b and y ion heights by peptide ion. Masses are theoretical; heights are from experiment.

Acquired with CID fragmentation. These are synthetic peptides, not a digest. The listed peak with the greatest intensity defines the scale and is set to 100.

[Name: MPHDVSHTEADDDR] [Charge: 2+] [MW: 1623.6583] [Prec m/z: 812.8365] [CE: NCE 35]
|| m/z || интенсивность || отнесение ||
|| 290.146 || 4 || y2 ||
|| 405.173 || 3 || y3 ||
|| 580.255 || 2 || b5 ||
|| 591.237 || 2 || y5 ||
|| 630.260 || 2 || y11^2 ||
|| 698.790 || 100 || y12^2 ||
|| 720.279 || 1 || y6 ||
|| 747.316 || 3 || y13^2 ||
|| 804.346 || 9 || b7 ||
|| 821.327 || 2 || y7 ||
|| 958.386 || 3 || y8 ||
|| 1034.436 || 1 || b9 ||
|| 1045.418 || 6 || y9 ||
|| 1144.487 || 5 || y10 ||
|| 1220.500 || 2 || b11 ||
|| 1259.513 || 2 || y11 ||
|| 1335.527 || 3 || b12 ||

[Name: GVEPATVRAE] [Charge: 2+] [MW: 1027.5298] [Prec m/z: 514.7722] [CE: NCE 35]
|| m/z || интенсивность || отнесение ||
|| 157.097 || 9 || b2 ||
|| 219.098 || 2 || y2 ||
|| 286.140 || 15 || b3 ||
|| 323.680 || 2 || y6^2 ||
|| 372.206 || 42 || y7^2 ||
|| 375.199 || 13 || y3 ||
|| 436.727 || 30 || y8^2 ||
|| 441.246 || 3 || b9^2 ||
|| 454.230 || 4 || b5 ||
|| 474.267 || 9 || y4 ||
|| 486.261 || 2 || y9^2 ||
|| 555.277 || 5 || b6 ||
|| 575.315 || 8 || y5 ||
|| 646.352 || 3 || y6 ||
|| 654.346 || 5 || b7 ||
|| 743.405 || 100 || y7 ||
|| 810.447 || 4 || b8 ||
|| 872.447 || 6 || y8 ||
|| 881.484 || 3 || b9 ||

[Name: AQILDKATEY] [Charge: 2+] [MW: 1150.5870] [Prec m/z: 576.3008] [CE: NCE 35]
|| m/z || интенсивность || отнесение ||
|| 182.081 || 25 || y1 ||
|| 200.103 || 54 || b2 ||
|| 311.124 || 10 || y2 ||
|| 313.187 || 42 || b3 ||
|| 412.171 || 11 || y3 ||
|| 421.243 || 2 || b8^2 ||
|| 426.271 || 18 || b4 ||
|| 476.753 || 37 || y8^2 ||
|| 483.209 || 6 || y4 ||
|| 485.764 || 51 || b9^2 ||
|| 541.298 || 17 || b5 ||
|| 611.304 || 9 || y5 ||
|| 669.393 || 5 || b6 ||
|| 726.330 || 45 || y6 ||
|| 740.430 || 14 || b7 ||
|| 839.415 || 95 || y7 ||
|| 841.478 || 49 || b8 ||
|| 952.499 || 100 || y8 ||
|| 970.520 || 94 || b9 ||

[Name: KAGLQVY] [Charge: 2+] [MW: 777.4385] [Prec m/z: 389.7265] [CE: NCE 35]
|| m/z || интенсивность || отнесение ||
|| 182.081 || 52 || y1 ||
|| 200.139 || 6 || b2 ||
|| 249.655 || 1 || b5^2 ||
|| 281.150 || 16 || y2 ||
|| 299.190 || 7 || b6^2 ||
|| 370.245 || 5 || b4 ||
|| 409.208 || 4 || y3 ||
|| 498.303 || 21 || b5 ||
|| 579.314 || 13 || y5 ||
|| 597.372 || 100 || b6 ||

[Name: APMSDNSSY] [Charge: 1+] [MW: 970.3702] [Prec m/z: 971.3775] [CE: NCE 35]
|| m/z || интенсивность || отнесение ||
|| 356.145 || 2 || y3 ||
|| 387.170 || 6 || b4 ||
|| 470.188 || 7 || y4 ||
|| 502.197 || 64 || b5 ||
|| 585.215 || 14 || y5 ||
|| 616.240 || 99 || b6 ||
|| 672.247 || 41 || y6 ||
|| 703.272 || 100 || b7 ||
|| 790.304 || 94 || b8 ||
|| 803.288 || 36 || y7 ||
|| 900.340 || 75 || y8 ||

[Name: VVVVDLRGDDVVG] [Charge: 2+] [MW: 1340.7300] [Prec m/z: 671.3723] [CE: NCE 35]
|| m/z || интенсивность || отнесение ||
|| 199.144 || 1 || b2 ||
|| 298.213 || 3 || b3 ||
|| 397.281 || 2 || b4 ||
|| 512.308 || 2 || b5 ||
|| 534.788 || 24 || b10^2 ||
|| 561.251 || 3 || y6 ||
|| 572.304 || 5 || y11^2 ||
|| 584.322 || 100 || b11^2 ||
|| 621.838 || 1 || y12^2 ||
|| 625.392 || 6 || b6 ||
|| 633.856 || 92 || b12^2 ||
|| 717.353 || 2 || y7 ||
|| 781.493 || 6 || b7 ||
|| 830.437 || 3 || y8 ||
|| 945.464 || 6 || y9 ||
|| 953.541 || 4 || b9 ||
|| 1044.532 || 6 || y10 ||
|| 1068.568 || 15 || b10 ||
|| 1143.600 || 8 || y11 ||
|| 1167.637 || 49 || b11 ||

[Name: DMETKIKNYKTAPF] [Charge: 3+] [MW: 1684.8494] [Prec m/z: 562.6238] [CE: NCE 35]
|| m/z || интенсивность || отнесение ||
|| 166.086 || 3 || y1 ||
|| 247.075 || 7 || b2 ||
|| 263.139 || 17 || y2 ||
|| 303.134 || 2 || b5^2 ||
|| 334.176 || 2 || y3 ||
|| 359.676 || 3 || b6^2 ||
|| 376.117 || 3 || b3 ||
|| 420.716 || 3 || y7^2 ||
|| 423.723 || 2 || b7^2 ||
|| 477.165 || 3 || b4 ||
|| 480.745 || 10 || b8^2 ||
|| 484.764 || 5 || y8^2 ||
|| 541.306 || 36 || y9^2 ||
|| 605.260 || 4 || b5 ||
|| 626.324 || 4 || b10^2 ||
|| 655.877 || 44 || y11^2 ||
|| 676.848 || 2 || b11^2 ||
|| 712.366 || 35 || b12^2 ||
|| 718.344 || 5 || b6 ||
|| 720.398 || 100 || y12^2 ||
|| 726.382 || 5 || y6 ||
|| 760.893 || 26 || b13^2 ||
|| 785.919 || 3 || y13^2 ||
|| 840.425 || 7 || y7 ||
|| 846.439 || 3 || b7 ||
|| 968.520 || 1 || y8 ||

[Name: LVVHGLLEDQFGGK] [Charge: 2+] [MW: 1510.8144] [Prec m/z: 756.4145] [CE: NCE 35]
|| m/z || интенсивность || отнесение ||
|| 261.156 || 5 || y3 ||
|| 366.742 || 2 || b7^2 ||
|| 390.680 || 1 || y7^2 ||
|| 408.224 || 7 || y4 ||
|| 449.287 || 16 || b4 ||
|| 488.777 || 2 || b9^2 ||
|| 506.309 || 12 || b5 ||
|| 536.283 || 15 || y5 ||
|| 552.806 || 2 || b10^2 ||
|| 600.804 || 100 || y11^2 ||
|| 619.393 || 22 || b6 ||
|| 626.340 || 3 || b11^2 ||
|| 650.338 || 58 || y12^2 ||
|| 651.310 || 22 || y6 ||
|| 654.851 || 3 || b12^2 ||
|| 683.362 || 3 || b13^2 ||
|| 699.872 || 8 || y13^2 ||
|| 732.477 || 20 || b7 ||
|| 780.352 || 22 || y7 ||
|| 861.519 || 16 || b8 ||
|| 893.436 || 35 || y8 ||
|| 976.546 || 23 || b9 ||
|| 1006.520 || 21 || y9 ||
|| 1063.542 || 95 || y10 ||
|| 1104.605 || 9 || b10 ||
|| 1200.601 || 20 || y11 ||
|| 1251.673 || 9 || b11 ||
|| 1299.669 || 7 || y12 ||
|| 1308.695 || 4 || b12 ||
|| 1365.716 || 5 || b13 ||

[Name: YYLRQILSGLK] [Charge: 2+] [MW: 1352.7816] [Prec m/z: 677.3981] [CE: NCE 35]
|| m/z || интенсивность || отнесение ||
|| 260.197 || 9 || y2 ||
|| 317.218 || 24 || y3 ||
|| 327.134 || 12 || b2 ||
|| 404.250 || 57 || y4 ||
|| 419.235 || 2 || b6^2 ||
|| 440.218 || 3 || b3 ||
|| 457.793 || 2 || y8^2 ||
|| 514.335 || 10 || y9^2 ||
|| 517.334 || 37 || y5 ||
|| 519.293 || 3 || b8^2 ||
|| 547.803 || 8 || b9^2 ||
|| 595.866 || 13 || y10^2 ||
|| 596.319 || 28 || b4 ||
|| 604.345 || 4 || b10^2 ||
|| 630.419 || 11 || y6 ||
|| 724.378 || 15 || b5 ||
|| 758.477 || 15 || y7 ||
|| 837.462 || 49 || b6 ||
|| 914.578 || 13 || y8 ||
|| 950.546 || 91 || b7 ||
|| 1027.662 || 18 || y9 ||
|| 1037.578 || 35 || b8 ||
|| 1094.599 || 82 || b9 ||
|| 1190.726 || 7 || y10 ||
|| 1207.683 || 100 || b10 ||

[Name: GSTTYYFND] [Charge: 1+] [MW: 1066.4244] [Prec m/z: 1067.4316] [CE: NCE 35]
|| m/z || интенсивность || отнесение ||
|| 395.156 || 10 || y3 ||
|| 510.219 || 14 || b5 ||
|| 558.219 || 100 || y4 ||
|| 673.283 || 61 || b6 ||
|| 721.283 || 41 || y5 ||
|| 820.351 || 98 || b7 ||
|| 822.330 || 31 || y6 ||
|| 923.378 || 27 || y7 ||
|| 934.394 || 63 || b8 ||

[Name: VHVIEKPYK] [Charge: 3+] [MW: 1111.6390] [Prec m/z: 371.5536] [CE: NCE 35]
|| m/z || интенсивность || отнесение ||
|| 147.113 || 5 || y1 ||
|| 204.118 || 10 || y3^2 ||
|| 237.135 || 46 || b2 ||
|| 268.166 || 5 || y4^2 ||
|| 310.176 || 3 || y2 ||
|| 332.687 || 4 || y5^2 ||
|| 336.203 || 18 || b3 ||
|| 353.716 || 2 || b6^2 ||
|| 389.229 || 17 || y6^2 ||
|| 407.229 || 48 || y3 ||
|| 438.763 || 100 || y7^2 ||
|| 449.287 || 10 || b4 ||
|| 483.774 || 7 || b8^2 ||
|| 507.293 || 54 || y8^2 ||
|| 535.324 || 5 || y4 ||
|| 578.330 || 20 || b5 ||
|| 664.366 || 14 || y5 ||
|| 706.425 || 2 || b6 ||
|| 777.451 || 6 || y6 ||